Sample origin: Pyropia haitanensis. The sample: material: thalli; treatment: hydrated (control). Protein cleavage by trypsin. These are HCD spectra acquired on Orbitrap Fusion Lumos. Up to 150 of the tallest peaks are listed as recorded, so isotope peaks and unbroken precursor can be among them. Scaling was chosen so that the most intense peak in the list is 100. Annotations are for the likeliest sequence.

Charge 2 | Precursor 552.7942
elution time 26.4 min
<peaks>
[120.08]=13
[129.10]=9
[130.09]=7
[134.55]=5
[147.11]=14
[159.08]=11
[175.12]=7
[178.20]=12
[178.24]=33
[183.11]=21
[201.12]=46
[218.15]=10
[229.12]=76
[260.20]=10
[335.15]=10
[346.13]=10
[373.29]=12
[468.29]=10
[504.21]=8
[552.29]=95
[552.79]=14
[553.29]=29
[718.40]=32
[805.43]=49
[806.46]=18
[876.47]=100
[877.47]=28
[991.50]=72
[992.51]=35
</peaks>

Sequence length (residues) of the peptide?
10 residues.

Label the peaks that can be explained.
147.11,y1 +K
260.20,y2 +L
373.29,y3 +L
718.40,y6 +SEE
805.43,y7 +S
876.47,y8 +A
991.50,y9 +D
229.12,b2 +LD
129.10,y1-H2O
130.09,y1-NH3
201.12,a2
552.79,parent^2+
159.08,int(AS)
346.13,int(SEE)
877.47,y8 iso1

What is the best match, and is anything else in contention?
LDASSEELLK (99%)

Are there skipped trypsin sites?
Zero.